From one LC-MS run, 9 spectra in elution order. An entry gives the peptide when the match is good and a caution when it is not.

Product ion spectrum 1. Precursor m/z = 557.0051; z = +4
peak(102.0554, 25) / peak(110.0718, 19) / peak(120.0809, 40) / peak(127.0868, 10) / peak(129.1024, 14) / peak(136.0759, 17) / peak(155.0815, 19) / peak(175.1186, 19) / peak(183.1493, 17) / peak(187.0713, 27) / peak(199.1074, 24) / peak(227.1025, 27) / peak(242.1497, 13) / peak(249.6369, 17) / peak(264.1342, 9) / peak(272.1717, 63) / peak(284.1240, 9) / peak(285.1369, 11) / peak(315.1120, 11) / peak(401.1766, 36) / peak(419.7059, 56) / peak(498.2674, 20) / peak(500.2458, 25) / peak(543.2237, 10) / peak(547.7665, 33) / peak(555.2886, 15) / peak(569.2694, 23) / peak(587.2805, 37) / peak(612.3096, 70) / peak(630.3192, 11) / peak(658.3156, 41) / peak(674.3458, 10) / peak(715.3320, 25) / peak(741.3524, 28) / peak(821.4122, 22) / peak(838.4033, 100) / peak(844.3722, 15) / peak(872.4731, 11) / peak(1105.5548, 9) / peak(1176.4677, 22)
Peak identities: Imm-E 102.0554, int(GP-CO) 127.0868, int(GP) 155.0815, y1 175.1186, int(GE) 187.0713, int(PE-CO) 199.1074, int(PE) 227.1025, y4(2+) 249.6369, y2 272.1717, int(PEG) 284.1240, b5-H2O(2+) 285.1369, int(C[Carbamidomethyl]GP) 315.1120, b3 401.1766, y8(2+) 419.7059, y4 498.2674, b4 500.2458, y5 555.2886, b5-H2O 569.2694, b5 587.2805, y6 612.3096, a6 630.3192, b6 658.3156, b7 715.3320, y7 741.3524, y8 838.4033, b8 844.3722, y11 1105.5548, b11 1176.4677
Proposed peptide: REDVSAGEDC[Carbamidomethyl]GPLPEGGPEPR at M+1, 99%
Modified residues: carbamidomethylation on C10 | Monoisotopic mass: 2222.9862 Da | Measured neutral mass: 2223.991 Da (M+1 peak) | Order not fixed by the main ion series: R1-D3, D9-C10, P12-L13, P18-E19

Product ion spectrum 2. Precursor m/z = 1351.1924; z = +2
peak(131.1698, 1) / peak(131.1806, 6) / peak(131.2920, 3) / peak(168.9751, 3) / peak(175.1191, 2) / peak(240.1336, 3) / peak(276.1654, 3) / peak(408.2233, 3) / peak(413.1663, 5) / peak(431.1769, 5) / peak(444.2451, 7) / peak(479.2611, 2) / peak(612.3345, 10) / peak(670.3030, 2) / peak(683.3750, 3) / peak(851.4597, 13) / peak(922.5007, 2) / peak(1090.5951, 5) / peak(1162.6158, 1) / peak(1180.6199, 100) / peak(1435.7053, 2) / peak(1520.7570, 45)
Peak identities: none
Proposed peptide: no peptide assigned
Measured neutral mass: 2700.370 Da

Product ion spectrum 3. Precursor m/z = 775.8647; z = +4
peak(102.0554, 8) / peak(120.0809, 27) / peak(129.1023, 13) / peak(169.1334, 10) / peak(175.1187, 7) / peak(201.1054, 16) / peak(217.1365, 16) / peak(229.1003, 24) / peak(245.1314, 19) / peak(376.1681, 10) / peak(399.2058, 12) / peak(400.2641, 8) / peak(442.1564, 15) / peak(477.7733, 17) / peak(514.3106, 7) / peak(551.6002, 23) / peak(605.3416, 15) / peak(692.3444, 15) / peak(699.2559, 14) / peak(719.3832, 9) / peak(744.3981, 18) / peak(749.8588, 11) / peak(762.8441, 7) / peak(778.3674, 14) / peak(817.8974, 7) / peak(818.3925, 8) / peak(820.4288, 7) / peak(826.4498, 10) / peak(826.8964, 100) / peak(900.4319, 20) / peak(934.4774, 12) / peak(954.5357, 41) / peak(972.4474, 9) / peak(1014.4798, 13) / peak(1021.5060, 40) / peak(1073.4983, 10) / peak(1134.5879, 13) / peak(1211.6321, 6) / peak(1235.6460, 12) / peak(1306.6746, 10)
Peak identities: Imm-E 102.0554, Imm-F 120.0809, y1-H2O 129.1023, int(PM-CO) 201.1054, int(PM) 229.1003, int(PMF) 376.1681, y3 400.2641, int(PGN[Deamidated]GD) 442.1564, y8(2+) 477.7733, y4 514.3106, y15(3+) 551.6002, y12(2+) 692.3444, y6 744.3981, y13(2+) 749.8588, y14(2+) 778.3674, y15-H2O(2+) 817.8974, y15-NH3(2+) 818.3925, y15(2+) 826.8964, y16(2+) 900.4319, y8 954.5357, b9 972.4474, y18(2+) 1014.4798, b10 1073.4983, y10 1211.6321
Proposed peptide: AC[Carbamidomethyl]KPDLSAETPMFPGN[Deamidated]GDEQPLTENPRK, 90%
Modified residues: carbamidomethylation on C2 and deamidation on N16 | Monoisotopic mass: 3099.4278 Da | Measured neutral mass: 3099.430 Da | Order not fixed by the main ion series: A1-E9, P11-M12, G17-D18, E19-Q20, P21-L22, T23-E24, P26-K28

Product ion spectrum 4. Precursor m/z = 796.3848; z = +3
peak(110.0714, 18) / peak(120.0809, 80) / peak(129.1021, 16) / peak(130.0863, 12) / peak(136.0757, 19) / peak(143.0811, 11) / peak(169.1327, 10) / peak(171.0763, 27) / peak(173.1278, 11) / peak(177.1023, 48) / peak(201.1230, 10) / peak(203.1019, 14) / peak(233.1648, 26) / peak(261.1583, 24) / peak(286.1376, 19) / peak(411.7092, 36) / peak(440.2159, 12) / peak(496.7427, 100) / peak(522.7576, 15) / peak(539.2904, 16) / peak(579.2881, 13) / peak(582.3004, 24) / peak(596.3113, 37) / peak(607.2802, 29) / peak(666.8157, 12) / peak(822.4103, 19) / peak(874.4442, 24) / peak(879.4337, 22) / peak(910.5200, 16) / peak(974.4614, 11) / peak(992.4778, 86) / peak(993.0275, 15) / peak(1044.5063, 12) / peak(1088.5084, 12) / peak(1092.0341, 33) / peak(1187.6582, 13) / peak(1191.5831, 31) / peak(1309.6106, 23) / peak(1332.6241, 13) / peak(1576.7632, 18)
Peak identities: Imm-H 110.0714, Imm-F 120.0809, int(P[Oxidation]G-CO) 143.0811, int(P[Oxidation]G) 171.0763, a2 177.1023, y8(2+) 411.7092, y9(2+) 440.2159, y10(2+) 496.7427, y5 539.2904, y6-NH3 579.2881, y6 596.3113, int(P[Oxidation]GLEGH) 607.2802, y8 822.4103, y9 879.4337, y10-H2O 974.4614, y10 992.4778, y22(2+) 1092.0341, b12 1191.5831, y13 1309.6106, y16 1576.7632
Proposed peptide: GFP[Oxidation]GLEGHPGLP[Oxidation]GFP[Oxidation]GPEGPP[Oxidation]GPR, 25%; else GFPGLEGHP[Oxidation]GLP[Oxidation]GFP[Oxidation]GPEGPP[Oxidation]GPR, 10%
Same sequence; the site is what is uncertain.
Measured neutral mass: 2386.133 Da

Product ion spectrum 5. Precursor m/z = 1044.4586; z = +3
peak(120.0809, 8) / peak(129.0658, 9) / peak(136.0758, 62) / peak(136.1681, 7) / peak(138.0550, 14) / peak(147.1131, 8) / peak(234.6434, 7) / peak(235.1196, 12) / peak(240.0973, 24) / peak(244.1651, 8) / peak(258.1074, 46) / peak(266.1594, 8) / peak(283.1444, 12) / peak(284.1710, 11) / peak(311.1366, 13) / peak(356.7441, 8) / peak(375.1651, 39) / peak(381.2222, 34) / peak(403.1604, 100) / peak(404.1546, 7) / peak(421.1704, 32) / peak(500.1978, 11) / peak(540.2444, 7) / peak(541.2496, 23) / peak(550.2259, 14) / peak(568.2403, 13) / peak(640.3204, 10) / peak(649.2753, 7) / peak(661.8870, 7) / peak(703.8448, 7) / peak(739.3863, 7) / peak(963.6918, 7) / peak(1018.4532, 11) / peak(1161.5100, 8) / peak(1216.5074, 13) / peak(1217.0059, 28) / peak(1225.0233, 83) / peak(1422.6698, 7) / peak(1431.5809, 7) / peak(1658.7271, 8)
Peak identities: Imm-F 120.0809, Imm-Y 136.0758, y1 147.1131, int(PH) 235.1196, b2-H2O 240.0973, b2 258.1074, y2-H2O 266.1594, int(YF-CO) 283.1444, y2 284.1710, int(YF) 311.1366, y3 381.2222, b3-H2O 403.1604, b3 421.1704, int(PGTED) 500.1978, a4 540.2444, y4 541.2496, b4-H2O 550.2259, b4 568.2403, y5 640.3204, y6 739.3863, y21-NH3(2+) 1216.5074, y21-NH3(2+) isotope 1217.0059, y21(2+) 1225.0233, y12 1431.5809, y14 1658.7271
Proposed peptide: EQYFIPGTEDYQLNSEC[Carbamidomethyl]NSDVVC[Carbamidomethyl]PHK at M+2, 90%
Modified residues: carbamidomethylation on C17 and carbamidomethylation on C23 | Monoisotopic mass: 3128.3492 Da | Measured neutral mass: 3130.354 Da (M+2 peak) | Order not fixed by the main ion series: E1-Q2, P6-Q12, L13-N14, S15-D20

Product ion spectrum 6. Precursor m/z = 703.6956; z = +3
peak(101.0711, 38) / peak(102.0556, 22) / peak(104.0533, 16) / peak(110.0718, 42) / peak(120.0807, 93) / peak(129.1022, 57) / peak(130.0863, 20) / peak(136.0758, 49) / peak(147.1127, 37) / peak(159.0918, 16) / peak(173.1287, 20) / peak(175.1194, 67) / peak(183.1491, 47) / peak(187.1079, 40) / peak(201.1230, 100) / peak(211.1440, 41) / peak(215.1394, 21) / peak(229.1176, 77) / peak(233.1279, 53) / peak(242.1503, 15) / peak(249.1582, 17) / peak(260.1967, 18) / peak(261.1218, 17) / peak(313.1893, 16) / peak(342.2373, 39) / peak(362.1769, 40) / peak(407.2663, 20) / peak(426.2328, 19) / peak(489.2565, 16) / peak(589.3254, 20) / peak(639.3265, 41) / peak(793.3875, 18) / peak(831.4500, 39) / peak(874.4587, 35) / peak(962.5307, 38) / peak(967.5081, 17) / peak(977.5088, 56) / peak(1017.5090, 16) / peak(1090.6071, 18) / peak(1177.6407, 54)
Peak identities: Imm-M 104.0533, y1-NH3 130.0863, Imm-Y 136.0758, y1 147.1127, y2-NH3 187.1079, b4-NH3(2+) 229.1176, y9(2+) 489.2565, y11(2+) 589.3254, y19-NH3(2+) 967.5081, y9 977.5088, b10 1017.5090, y10 1090.6071, y11 1177.6407
Proposed peptide: RMSVGDRAGSLPNYATINGK at M+2, 30%
Measured neutral mass: 2108.065 Da (M+2 peak)

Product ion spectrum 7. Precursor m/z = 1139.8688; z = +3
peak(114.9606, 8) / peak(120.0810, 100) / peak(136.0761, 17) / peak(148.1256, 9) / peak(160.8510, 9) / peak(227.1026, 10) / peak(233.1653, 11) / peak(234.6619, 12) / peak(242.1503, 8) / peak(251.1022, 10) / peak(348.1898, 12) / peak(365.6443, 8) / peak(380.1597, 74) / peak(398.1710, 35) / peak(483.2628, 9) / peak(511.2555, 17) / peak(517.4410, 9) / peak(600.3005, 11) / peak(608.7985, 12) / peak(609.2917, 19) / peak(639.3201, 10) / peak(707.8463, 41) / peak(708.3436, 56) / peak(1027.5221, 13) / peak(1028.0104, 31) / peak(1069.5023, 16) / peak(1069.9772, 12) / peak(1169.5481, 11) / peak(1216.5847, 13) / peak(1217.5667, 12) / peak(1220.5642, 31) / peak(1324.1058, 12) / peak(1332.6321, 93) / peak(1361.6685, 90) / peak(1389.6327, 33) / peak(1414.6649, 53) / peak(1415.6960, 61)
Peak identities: Imm-F 120.0810, Imm-Y 136.0761, int(LQ) 242.1503, b2 251.1022, int(SFL) 348.1898, b3-H2O 380.1597, b3 398.1710, a4 483.2628, b4 511.2555, y10(2+) 608.7985, b5 639.3201, y12(2+) 707.8463, y12(2+) isotope 708.3436, y18(2+) 1069.5023, y20(2+) 1169.5481, y10 1216.5847, y23-NH3(2+) 1324.1058, y23(2+) 1332.6321, y24(2+) 1389.6327, y12 1414.6649
Proposed peptide: YSFLQNPQTSLC[Carbamidomethyl]FSESIPTPSNREETQQK at M+1, 10%; else YSFLQN[Deamidated]PQTSLC[Carbamidomethyl]FSESIPTPSNREETQQK, 10%; else YSFLQNPQTSLC[Carbamidomethyl]FSESIPTPSN[Deamidated]REETQQK, 10%
Measured neutral mass: 3416.585 Da (M+1 peak)

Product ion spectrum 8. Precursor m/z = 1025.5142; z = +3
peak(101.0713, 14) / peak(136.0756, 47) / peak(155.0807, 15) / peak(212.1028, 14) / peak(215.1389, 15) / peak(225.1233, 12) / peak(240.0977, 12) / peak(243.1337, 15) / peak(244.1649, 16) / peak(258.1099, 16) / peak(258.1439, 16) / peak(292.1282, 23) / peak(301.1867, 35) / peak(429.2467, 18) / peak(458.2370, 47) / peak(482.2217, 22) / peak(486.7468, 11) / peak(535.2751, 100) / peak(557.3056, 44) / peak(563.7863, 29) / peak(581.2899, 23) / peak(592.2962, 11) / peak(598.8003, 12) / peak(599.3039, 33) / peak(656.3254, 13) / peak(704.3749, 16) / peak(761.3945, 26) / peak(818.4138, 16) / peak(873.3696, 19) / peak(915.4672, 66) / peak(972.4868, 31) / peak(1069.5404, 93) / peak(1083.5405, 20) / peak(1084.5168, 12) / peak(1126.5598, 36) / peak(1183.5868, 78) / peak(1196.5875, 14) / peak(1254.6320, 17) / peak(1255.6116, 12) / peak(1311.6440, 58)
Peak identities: none
Proposed peptide: no peptide assigned
Measured neutral mass: 3073.521 Da

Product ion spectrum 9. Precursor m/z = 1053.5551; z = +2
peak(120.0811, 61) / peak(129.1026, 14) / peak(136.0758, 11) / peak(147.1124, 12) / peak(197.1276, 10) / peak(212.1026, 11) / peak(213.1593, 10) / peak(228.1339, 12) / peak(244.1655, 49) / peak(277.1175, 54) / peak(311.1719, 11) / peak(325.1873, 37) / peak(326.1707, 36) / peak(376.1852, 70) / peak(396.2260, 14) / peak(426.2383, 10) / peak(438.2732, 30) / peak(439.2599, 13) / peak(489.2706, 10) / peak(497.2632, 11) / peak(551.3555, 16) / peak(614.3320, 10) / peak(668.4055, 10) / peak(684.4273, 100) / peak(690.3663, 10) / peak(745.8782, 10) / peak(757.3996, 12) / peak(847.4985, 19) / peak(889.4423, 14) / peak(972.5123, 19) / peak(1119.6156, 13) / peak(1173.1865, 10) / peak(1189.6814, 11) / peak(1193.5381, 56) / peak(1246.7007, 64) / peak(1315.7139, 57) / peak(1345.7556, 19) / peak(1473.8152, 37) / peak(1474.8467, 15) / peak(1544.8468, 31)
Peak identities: Imm-F 120.0811, y1-H2O 129.1026, y1 147.1124, b2 277.1175, b3 376.1852, b4 489.2706, y9 972.5123, y12 1315.7139
Proposed peptide: FEVLVSDPVFPC[Carbamidomethyl]GDIVALK at M+1, 80%
Measured neutral mass: 2105.096 Da (M+1 peak)

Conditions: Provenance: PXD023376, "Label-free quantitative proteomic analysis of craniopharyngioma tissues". Source species: Homo sapiens. Label-free proteomic comparison of the two craniopharyngioma subtypes, adamantinomatous (ACP) and papillary (PCP), using frozen tumor tissue. Six ACP and six PCP tumors were each analysed by single-run LC-MS/MS to find subtype-associated protein changes. The sample: material: tumor tissue; clinical group: adamantinomatous craniopharyngioma. Digestion of the proteins employed trypsin. Spectra were acquired by HCD fragmentation; the instrument was Q Exactive Plus.